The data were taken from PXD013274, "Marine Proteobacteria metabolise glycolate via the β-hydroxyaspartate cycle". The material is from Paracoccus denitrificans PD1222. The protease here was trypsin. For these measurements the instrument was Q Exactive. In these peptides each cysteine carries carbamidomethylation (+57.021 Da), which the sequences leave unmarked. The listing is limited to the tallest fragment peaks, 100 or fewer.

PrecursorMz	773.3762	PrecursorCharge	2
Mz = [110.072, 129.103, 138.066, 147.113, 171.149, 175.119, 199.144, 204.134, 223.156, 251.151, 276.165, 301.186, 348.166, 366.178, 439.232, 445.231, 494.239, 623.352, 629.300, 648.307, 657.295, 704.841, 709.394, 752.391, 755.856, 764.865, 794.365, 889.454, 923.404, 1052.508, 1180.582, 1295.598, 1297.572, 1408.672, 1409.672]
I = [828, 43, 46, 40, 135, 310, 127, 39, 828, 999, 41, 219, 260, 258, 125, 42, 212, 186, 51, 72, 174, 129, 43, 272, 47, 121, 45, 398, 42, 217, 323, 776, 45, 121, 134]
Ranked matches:
1) HLDQYHEALYTR (very strong, 99%)
Formula: C69H100N20O21
Calculated mass: 1544.7372 Da
Precursor error: +0.4 ppm
Protein: Malate dehydrogenase (Oxaloacetate-decarboxylating) (NADP(+)), Phosphate acetyltransferase (Pden_0848, A1B0B6)
Residues: 511-522
Ion assignments:
b2	251.15
imm(H)	110.07
a2	223.16
y10	1295.60
y7	889.45
y9	1180.58
y1	175.12
y6	752.39
b3-H2O	348.17
b3	366.18
y8	1052.51
b4	494.24
y5	623.35
b5	657.30
y11 13C	1409.67
y11^2+	704.84
y3	439.23
precursor-NH3^2+	764.87
y11	1408.67
y10^2+	648.31
b6	794.37
b7	923.40
y7^2+	445.23
y2	276.17